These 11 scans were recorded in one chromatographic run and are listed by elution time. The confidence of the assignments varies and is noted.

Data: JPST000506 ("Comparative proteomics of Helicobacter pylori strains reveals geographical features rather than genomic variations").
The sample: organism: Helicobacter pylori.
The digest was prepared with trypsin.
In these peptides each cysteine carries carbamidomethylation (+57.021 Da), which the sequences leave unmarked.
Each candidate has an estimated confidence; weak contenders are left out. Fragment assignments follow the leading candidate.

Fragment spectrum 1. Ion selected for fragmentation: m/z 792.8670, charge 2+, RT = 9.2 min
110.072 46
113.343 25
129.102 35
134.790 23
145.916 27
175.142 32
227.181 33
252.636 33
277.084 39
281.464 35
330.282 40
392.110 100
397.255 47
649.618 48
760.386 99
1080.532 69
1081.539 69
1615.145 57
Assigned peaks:
  129.102 y1-H2O
  277.084 b2
  392.110 b3
  1080.532 y10
  1081.539 y10+i
Top candidate: M[+15.9949]EDLNTSTMEAAKK [possible]
Neutral mass: 1583.719 Da

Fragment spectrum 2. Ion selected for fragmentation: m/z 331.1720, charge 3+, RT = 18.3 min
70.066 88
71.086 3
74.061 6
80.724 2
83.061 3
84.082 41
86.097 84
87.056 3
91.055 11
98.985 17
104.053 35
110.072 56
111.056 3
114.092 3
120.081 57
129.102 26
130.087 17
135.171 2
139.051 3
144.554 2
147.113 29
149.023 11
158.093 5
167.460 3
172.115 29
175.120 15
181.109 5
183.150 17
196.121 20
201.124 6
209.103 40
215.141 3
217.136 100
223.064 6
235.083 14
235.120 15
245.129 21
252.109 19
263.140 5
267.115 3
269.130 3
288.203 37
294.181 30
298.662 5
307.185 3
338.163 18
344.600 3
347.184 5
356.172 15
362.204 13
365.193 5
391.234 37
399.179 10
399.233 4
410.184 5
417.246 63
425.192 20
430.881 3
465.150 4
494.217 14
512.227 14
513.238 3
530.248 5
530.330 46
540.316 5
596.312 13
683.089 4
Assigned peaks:
  70.066 imm(P)
  74.061 y1^2
  84.082 imm(K-NH3)
  110.072 imm(H)
  120.081 imm(F)
  129.102 y1-H2O
  130.087 y1-NH3
  147.113 y1
  181.109 a2
  196.121 y3^2
  209.103 b2
  294.181 y2
  338.163 b3-H2O
  356.172 b3
  391.234 y3
  425.192 b4-H2O
  512.227 b5-H2O
Top candidate: HAFSSAPFK [probable]
Mods: none | Formula: C47H66N12O12 | Monoisotopic mass: 990.4923 Da | Precursor mass error: +1.9 ppm | Bond coverage: 5 of 8 | Neutral mass: 990.494 Da

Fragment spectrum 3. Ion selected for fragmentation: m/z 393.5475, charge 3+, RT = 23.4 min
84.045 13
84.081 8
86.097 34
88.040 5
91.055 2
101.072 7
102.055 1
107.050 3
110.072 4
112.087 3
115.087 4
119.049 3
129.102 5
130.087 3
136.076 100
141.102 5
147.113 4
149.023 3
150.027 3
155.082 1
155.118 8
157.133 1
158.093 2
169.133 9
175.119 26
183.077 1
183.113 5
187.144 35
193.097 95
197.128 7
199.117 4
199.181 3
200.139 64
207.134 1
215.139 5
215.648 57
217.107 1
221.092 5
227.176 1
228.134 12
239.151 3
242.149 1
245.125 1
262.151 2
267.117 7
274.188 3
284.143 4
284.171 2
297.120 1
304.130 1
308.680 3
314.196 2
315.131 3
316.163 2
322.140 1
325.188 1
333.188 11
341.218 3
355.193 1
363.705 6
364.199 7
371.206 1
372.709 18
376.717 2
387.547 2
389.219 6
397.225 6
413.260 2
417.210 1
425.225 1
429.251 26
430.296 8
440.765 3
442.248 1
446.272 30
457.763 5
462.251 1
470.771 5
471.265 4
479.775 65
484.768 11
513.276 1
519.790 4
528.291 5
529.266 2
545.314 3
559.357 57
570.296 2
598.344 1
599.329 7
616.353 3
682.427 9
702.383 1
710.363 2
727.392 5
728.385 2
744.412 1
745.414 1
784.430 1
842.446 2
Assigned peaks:
  84.045 imm(Q-NH3)
  86.097 imm(L/I)
  88.040 imm(D)
  101.072 imm(Q)
  112.087 imm(R-NH3)
  136.076 imm(Y)
  158.093 y1-NH3
  175.119 y1
  187.144 internal TL-CO
  193.097 a2
  197.128 internal TL-H2O
  207.134 y3-NH3^2
  215.139 internal TL
  215.648 y3^2
  221.092 b2
  242.149 internal LQ
  304.130 b3-H2O
  308.680 y5^2
  314.196 y2-NH3
  315.131 internal QAD
  322.140 b3
  363.705 y6-H2O^2
  364.199 y6-NH3^2
  371.206 internal DVR
  372.709 y6^2
  387.547 prec-H2O^3
  413.260 y3-NH3
  417.210 b4-H2O
  429.251 y7^2
  470.771 y8-H2O^2
  471.265 y8-NH3^2
  479.775 y8^2
  528.291 y4-NH3
  545.314 y4
  598.344 y5-H2O
  599.329 y5-NH3
  616.353 y5
  727.392 y6-NH3
  744.412 y6
Top candidate: GYTLQADVRR [confident]
Mods: none | Formula: C50H83N17O16 | Monoisotopic mass: 1177.6204 Da | Precursor mass error: +0.3 ppm | Bond coverage: 7 of 9 | Neutral mass: 1177.621 Da
Further peaks fit a co-eluting peptide: NIILASR [z=2] - b2 228.134, y2 262.151, y3 333.188, b3 341.218, y4 446.272, y5 559.357

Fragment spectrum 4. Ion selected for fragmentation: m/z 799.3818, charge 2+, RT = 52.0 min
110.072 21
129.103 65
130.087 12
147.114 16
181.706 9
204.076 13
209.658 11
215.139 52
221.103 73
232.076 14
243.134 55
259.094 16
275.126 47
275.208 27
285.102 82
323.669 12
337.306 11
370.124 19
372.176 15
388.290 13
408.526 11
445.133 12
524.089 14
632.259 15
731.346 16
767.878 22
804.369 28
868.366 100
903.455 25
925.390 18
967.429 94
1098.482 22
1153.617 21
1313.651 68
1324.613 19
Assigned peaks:
  110.072 imm(H)
  129.103 y1-H2O
  130.087 y1-NH3
  147.114 y1
  221.103 b2-CH4SO
  275.208 y2
  285.102 b2
  388.290 y3
  445.133 b3
  1153.617 y10
  1313.651 y11
Top candidate: M[+15.9949]HCSVMAYDVIKK [probable]
Mods: oxidation on M1 | Formula: C68H112N18O20S3 | Monoisotopic mass: 1596.7462 Da | Precursor mass error: +1.8 ppm | Bond coverage: 5 of 12 | Neutral mass: 1596.749 Da

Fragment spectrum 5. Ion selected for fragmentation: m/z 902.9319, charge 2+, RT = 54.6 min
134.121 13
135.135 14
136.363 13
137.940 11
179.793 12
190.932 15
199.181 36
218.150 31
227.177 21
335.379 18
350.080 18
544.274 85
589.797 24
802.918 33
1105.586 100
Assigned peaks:
  199.181 a2
  218.150 y2
  227.177 b2
  544.274 y5
Top candidate: IIATNDTHYTMPNDAK [possible]
Neutral mass: 1803.849 Da

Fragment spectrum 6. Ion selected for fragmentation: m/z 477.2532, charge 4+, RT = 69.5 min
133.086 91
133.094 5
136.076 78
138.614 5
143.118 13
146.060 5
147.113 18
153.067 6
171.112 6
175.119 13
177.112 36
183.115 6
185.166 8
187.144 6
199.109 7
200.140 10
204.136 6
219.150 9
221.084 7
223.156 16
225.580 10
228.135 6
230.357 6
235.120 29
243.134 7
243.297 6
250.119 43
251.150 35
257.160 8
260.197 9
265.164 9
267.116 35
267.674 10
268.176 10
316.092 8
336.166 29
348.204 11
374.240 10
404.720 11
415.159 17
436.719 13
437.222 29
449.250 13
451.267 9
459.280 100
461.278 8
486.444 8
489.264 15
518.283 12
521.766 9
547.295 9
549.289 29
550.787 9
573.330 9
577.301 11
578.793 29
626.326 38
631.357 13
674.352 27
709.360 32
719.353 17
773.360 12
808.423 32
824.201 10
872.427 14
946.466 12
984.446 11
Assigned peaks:
  147.113 y1
  171.112 a2
  199.109 b2
  228.135 internal GGI
  260.197 y2
  336.166 b3
  348.204 internal PHI
  374.240 y3
  404.720 y7-CH4SO^2
  436.719 y7^2
  449.250 b4
  451.267 internal HIIS
  489.264 y4
  521.766 y9^2
  578.793 y11^2
  626.326 y5
  631.357 b6-H2O
  709.360 b14^2
  773.360 y6
  872.427 y7
Top candidate: TPHIISTGGGIVM[+15.9949]HDNLK [confident]
Mods: oxidation on M13 | Formula: C82H136N24O26S | Monoisotopic mass: 1904.9778 Da | Precursor mass error: +3.1 ppm | Bond coverage: 12 of 17 | Neutral mass: 1904.984 Da

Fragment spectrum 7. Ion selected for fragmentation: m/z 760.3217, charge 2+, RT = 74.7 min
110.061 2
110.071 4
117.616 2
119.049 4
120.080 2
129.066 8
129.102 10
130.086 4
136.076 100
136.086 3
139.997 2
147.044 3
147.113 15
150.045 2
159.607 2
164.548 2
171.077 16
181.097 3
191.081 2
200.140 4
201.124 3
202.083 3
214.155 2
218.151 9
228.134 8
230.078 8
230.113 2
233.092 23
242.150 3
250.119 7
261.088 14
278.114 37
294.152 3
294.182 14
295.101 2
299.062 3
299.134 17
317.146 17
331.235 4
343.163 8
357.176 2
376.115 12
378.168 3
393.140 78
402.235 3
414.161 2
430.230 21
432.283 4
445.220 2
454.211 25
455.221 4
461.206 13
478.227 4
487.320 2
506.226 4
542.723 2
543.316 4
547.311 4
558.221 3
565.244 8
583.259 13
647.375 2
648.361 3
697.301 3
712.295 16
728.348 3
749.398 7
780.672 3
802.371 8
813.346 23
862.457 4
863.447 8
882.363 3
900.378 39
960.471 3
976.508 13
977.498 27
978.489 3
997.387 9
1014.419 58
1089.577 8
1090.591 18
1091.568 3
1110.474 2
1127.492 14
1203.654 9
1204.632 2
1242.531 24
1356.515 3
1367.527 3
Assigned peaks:
  120.080 imm(F)
  129.102 y1-H2O
  130.086 y1-NH3
  136.076 imm(Y)
  147.113 y1
  200.140 internal LN-CO
  202.083 internal NS
  228.134 internal LN
  230.078 internal ND
  250.119 a2
  261.088 b2-NH3
  278.114 b2
  294.182 y2
  343.163 internal NDL
  376.115 b3-NH3
  393.140 b3
  454.211 y3
  478.227 a4
  506.226 b4
  565.244 y4-H2O
  583.259 y4
  712.295 y5
  813.346 y6
  882.363 y7-H2O
  900.378 y7
  997.387 y8-NH3
  1014.419 y8
  1110.474 y9-NH3
  1242.531 y10
  1356.515 b11-NH3
Top candidate: YNDLNSTEECFK [confident]
Mods: only the fixed ones | Formula: C64H94N16O25S | Monoisotopic mass: 1518.6297 Da | Precursor mass error: -0.5 ppm | Bond coverage: 10 of 11 | Neutral mass: 1518.629 Da
Further peaks fit a co-eluting peptide: STQLLNNTTNTLAK [z=2] - y2 218.151, b3 317.146, y3 331.235, b4 430.230, y4 432.283, b5 543.316, y6 647.375, y8 862.457, y9 976.508

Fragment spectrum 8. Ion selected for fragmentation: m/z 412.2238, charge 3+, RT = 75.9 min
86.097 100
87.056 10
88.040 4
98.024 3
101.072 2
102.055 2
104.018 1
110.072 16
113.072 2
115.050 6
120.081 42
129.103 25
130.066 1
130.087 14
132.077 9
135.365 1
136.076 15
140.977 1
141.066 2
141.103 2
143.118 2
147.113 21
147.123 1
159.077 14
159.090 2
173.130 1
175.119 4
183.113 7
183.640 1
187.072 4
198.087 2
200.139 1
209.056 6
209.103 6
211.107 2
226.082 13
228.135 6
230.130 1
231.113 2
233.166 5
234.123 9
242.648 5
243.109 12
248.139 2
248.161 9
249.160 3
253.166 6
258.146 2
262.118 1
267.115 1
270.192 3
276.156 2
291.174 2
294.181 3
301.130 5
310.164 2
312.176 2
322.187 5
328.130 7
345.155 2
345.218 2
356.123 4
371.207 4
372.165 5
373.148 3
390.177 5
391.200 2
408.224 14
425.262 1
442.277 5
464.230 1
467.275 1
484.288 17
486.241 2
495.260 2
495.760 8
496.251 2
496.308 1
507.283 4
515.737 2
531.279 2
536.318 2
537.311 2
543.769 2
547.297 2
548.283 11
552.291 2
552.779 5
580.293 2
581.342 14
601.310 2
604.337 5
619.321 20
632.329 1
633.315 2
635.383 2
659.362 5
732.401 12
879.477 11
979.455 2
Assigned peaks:
  86.097 imm(L/I)
  87.056 imm(N)
  101.072 imm(Q)
  110.072 imm(H)
  120.081 imm(F)
  129.103 y1-H2O
  130.087 y1-NH3
  136.076 imm(Y)
  147.113 y1
  200.139 a2
  209.103 internal AH
  211.107 b2-NH3
  228.135 b2
  243.109 internal NQ
  248.161 y2
  301.130 internal HY
  310.164 y5^2
  322.187 internal LAH
  372.165 internal AHY
  390.177 internal NQF
  495.260 y8-H2O^2
  495.760 y8-NH3^2
  548.283 y4
  552.291 y9-H2O^2
  552.779 y9-NH3^2
  601.310 y5-H2O
  619.321 y5
  732.401 y6
  879.477 y7
Top candidate: INQFLAHYTK [confident]
Mods: none | Formula: C58H87N15O15 | Monoisotopic mass: 1233.6506 Da | Precursor mass error: -0.8 ppm | Bond coverage: 7 of 9 | Neutral mass: 1233.650 Da

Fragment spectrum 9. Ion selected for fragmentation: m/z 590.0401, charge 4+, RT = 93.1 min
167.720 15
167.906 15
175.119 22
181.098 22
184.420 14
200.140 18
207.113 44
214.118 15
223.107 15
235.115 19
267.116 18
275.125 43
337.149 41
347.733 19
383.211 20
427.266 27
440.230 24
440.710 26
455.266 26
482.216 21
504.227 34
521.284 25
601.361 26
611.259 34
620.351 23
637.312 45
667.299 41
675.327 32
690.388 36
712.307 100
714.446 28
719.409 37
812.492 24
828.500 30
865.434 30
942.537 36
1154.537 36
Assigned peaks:
  175.119 y1
  200.140 b2
  383.211 y3
  427.266 b4
  440.230 y4
  675.327 b12-NH3^2
  690.388 y6
  1154.537 y10
Top candidate: KANIYVCGPTVYDDAHLGHAR [probable]
Mods: only the fixed ones | Formula: C103H157N31O31S | Monoisotopic mass: 2356.1382 Da | Precursor mass error: -2.9 ppm | Bond coverage: 7 of 20 | Neutral mass: 2356.131 Da

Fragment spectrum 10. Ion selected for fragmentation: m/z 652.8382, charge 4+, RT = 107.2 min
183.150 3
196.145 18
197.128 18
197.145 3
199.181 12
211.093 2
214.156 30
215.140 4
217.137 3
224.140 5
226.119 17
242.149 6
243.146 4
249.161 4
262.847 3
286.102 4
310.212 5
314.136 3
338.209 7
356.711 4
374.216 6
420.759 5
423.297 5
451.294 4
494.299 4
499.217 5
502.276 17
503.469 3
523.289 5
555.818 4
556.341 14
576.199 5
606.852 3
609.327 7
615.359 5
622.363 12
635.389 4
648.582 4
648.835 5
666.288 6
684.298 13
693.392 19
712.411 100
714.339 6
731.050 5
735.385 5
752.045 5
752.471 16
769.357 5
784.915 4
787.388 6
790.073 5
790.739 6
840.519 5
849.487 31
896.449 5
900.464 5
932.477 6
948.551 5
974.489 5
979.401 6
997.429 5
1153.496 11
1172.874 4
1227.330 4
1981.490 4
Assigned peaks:
  214.156 a2
  224.140 b2-H2O
  242.149 b2
  338.209 b3-NH3
  356.711 y7^2
  374.216 y4
  420.759 y8^2
  451.294 b4-NH3
  502.276 y5
  555.818 y11^2
  615.359 b5
  648.582 prec-NH3^4
  648.835 prec-NH3^4+i
  712.411 y7
  714.339 y20^3
  752.045 y21^3
  769.357 b14-H2O^2
  840.519 y8
  896.449 y17^2
Top candidate: QIIIM[+15.9949]MASHVNEDGVNKPIQAGAR [possible] or QIIIMM[+15.9949]ASHVNEDGVNKPIQAGAR [possible]
The site of the modification is ambiguous.
Neutral mass: 2607.324 Da

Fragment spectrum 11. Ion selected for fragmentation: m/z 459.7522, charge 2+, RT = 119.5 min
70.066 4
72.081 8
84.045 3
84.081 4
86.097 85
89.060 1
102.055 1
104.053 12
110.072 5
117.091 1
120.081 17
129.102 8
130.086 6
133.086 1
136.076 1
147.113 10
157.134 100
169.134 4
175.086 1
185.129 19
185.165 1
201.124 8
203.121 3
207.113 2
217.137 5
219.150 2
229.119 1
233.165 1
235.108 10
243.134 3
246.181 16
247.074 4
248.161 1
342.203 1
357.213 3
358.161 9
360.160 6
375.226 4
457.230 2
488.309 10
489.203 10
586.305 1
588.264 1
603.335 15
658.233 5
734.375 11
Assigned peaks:
  72.081 imm(V)
  84.045 imm(E-H2O)
  84.081 imm(K-NH3)
  86.097 imm(L/I)
  102.055 imm(E)
  104.053 imm(M)
  129.102 y1-H2O
  130.086 y1-NH3
  147.113 y1
  157.134 a2
  185.129 b2
  201.124 internal DL-CO
  229.119 internal DL
  243.134 internal LE
  246.181 y2
  247.074 internal MD
  342.203 internal LEV
  357.213 y3-H2O
  358.161 internal DLE
  360.160 internal LMD
  375.226 y3
  457.230 internal DLEV
  488.309 y4
  489.203 internal MDLE
  586.305 y5-NH3
  603.335 y5
  734.375 y6
Top candidate: ALMDLEVK [confident]
Mods: none | Formula: C40H71N9O13S | Monoisotopic mass: 917.4892 Da | Precursor mass error: +0.7 ppm | Bond coverage: 6 of 7 | Neutral mass: 917.490 Da